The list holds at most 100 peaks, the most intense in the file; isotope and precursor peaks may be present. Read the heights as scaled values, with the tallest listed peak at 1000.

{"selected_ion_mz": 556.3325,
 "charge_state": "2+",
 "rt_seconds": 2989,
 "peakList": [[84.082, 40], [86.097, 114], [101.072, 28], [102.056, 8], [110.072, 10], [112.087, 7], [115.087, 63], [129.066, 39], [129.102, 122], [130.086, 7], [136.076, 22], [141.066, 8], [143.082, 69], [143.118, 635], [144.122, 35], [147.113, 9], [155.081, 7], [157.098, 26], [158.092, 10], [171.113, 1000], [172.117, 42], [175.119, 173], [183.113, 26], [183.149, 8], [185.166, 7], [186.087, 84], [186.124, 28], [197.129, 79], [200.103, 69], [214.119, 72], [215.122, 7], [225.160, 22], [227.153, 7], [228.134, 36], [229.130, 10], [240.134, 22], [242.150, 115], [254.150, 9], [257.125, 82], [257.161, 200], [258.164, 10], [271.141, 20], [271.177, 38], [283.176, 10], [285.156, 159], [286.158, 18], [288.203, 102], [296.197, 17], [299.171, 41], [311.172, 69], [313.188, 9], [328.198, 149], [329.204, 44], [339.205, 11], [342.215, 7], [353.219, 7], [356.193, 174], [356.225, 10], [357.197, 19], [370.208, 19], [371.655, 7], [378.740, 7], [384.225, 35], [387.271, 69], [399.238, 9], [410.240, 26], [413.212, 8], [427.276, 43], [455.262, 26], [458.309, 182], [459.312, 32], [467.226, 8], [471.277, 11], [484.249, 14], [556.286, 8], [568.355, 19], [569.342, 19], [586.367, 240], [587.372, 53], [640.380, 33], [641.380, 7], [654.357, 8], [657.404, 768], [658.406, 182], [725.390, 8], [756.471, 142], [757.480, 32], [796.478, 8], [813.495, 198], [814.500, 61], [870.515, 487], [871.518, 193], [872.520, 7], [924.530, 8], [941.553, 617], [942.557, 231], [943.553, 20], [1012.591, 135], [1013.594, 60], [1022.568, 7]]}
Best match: VAAGGVAQAVLR, probability 0.99
Theoretical neutral mass: 1110.6509 Da; Mass error: -0.4 ppm; Explained intensity: 90%; Bond coverage: 11 of 11; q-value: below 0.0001; Source protein: Chorismate synthase (aroC, A1BA52); Residues: 135-146; Organism: Paracoccus denitrificans; Order taken from the database: none
Assigned peaks: 171.113 b2, 657.404 y6, 143.118 a2, 941.553 y10, 870.515 y9, 586.367 y5, 942.557 y10 13C, 813.495 y8, 871.518 y9 13C, 458.309 y4, 658.406 y6 13C, 356.193 b5, 175.119 y1, 285.156 int. AGGV, 328.198 a5, 756.471 y7, 1012.591 y11, 129.102 int. GV-28, 242.150 b3, 86.097 Imm-L/I, 288.203 y2, 186.087 int. AGG, 257.125 int. AAGG, 214.119 int. GGV, 200.103 int. AQ, 387.271 y3, 143.082 int. AA, 115.087 int. AA-28, 814.500 y8 13C, 1013.594 y11 13C, 587.372 y5 13C, 329.204 a5 13C, 172.117 b2 13C, 299.171 b4, 129.066 int. AG, 271.177 y2-17, 228.134 int. GVA, 144.122 a2 13C, 640.380 y6-17, 757.480 y7 13C, 459.312 y4 13C, 101.072 Imm-Q, 157.098 int. GV, 455.262 b6, 271.141 int. AQA, 943.553 y10 13C2, 569.342 y5-17, 357.197 b5 13C, 370.208 int. VAQA, 286.158 int. AGGV 13C, 471.277 y10^2, 158.092 y1-17, 654.357 b8, 725.390 b9, 924.530 y10-17, 872.520 y9 13C2, 378.740 y7^2, 641.380 y6-17 13C, 112.087 Imm-R-17, 215.122 int. GGV 13C

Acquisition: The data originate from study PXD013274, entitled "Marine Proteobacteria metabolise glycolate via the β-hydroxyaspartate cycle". Organism: Paracoccus denitrificans PD1222. Experimental condition: strain: PD1222; material: cells; time: mid-exponential phase; extract: SDS lysate, tryptic peptides (SP3). Digestion: trypsin. The instrument in this experiment was Q Exactive.